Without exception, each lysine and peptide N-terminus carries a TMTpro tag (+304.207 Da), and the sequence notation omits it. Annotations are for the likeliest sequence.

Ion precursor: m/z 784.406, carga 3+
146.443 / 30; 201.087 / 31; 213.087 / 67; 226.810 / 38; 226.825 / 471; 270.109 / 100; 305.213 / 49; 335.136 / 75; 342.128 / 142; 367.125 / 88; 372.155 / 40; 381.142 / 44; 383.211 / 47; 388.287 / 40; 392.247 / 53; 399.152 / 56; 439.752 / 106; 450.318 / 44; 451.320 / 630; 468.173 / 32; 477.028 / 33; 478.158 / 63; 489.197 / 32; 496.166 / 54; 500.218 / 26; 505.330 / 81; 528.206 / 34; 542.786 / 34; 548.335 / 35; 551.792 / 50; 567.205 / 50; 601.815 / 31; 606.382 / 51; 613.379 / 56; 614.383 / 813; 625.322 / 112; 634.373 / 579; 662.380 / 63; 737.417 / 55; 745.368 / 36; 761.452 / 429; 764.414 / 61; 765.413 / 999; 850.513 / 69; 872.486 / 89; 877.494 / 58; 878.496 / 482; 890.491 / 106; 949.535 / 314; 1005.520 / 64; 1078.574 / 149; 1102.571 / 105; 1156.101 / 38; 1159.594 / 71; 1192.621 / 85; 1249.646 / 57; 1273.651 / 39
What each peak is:
765.413  b(4)+
614.383  y(2)+
451.320  y(1)+
634.373  b(3)+
878.496  b(5)+
761.452  y(3)+
949.535  b(6)+
1078.574  b(7)+
342.128  int(PDE)
890.491  y(4)+
1102.571  y(6)+
270.109  int(GPD)
872.486  y(4)-H2O+
1192.621  b(8)+
505.330  b(2)+
1159.594  y(7)+
213.087  int(PD)
1005.520  y(5)+
1249.646  b(9)+
399.152  int(GPDE)
737.417  a(4)+
392.247  b(1)+
606.382  a(3)+
551.792  y(6)++
305.213  cleaved tag
542.786  y(6)-H2O++
489.197  int(PDEF)
201.087  int(AE)
Assignment: SLEMIAENGPDEFYK
How sure: 0.99
Bond coverage: 14 of 14; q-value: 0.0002; Observed mass: 2350.196 Da; Residues whose order the peaks leave open: none

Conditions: Digestion was done with trypsin. Instrument for these spectra: Orbitrap Fusion Lumos.